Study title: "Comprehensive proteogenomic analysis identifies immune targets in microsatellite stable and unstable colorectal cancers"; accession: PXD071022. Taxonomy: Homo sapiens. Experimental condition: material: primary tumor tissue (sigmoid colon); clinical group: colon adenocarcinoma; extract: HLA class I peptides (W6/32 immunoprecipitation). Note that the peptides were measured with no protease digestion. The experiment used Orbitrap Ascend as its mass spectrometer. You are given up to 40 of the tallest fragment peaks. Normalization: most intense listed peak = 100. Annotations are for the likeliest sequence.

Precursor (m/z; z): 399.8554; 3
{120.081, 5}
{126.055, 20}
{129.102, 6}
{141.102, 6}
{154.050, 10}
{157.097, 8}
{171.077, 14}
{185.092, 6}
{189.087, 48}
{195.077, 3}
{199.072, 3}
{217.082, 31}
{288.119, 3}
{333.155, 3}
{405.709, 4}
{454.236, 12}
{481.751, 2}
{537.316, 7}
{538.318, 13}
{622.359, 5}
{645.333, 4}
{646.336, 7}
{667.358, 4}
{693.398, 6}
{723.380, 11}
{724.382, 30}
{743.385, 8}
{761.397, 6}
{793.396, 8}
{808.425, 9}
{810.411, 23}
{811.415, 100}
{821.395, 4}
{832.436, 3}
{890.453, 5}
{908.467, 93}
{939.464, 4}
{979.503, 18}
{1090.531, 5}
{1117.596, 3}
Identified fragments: 622.36 is y5 | 693.40 is y6 | 808.43 is y7 | 939.46 is y8
First choice: EEMDASIKKM[Oxidation], probability 90%
PTMs: oxidation on M10 | Intensity explained: 4% | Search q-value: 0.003 | Protein's organism: Homo sapiens | Observed mass: 1196.544 Da | Order taken from the database: S6-M10
Apparently also in the isolation window: SEAPSGESRKF/3 at m/z 398.86, with 217.08 is b2 | 288.12 is b3 | 537.32 is y4 | 723.38 is y6 | 810.41 is y7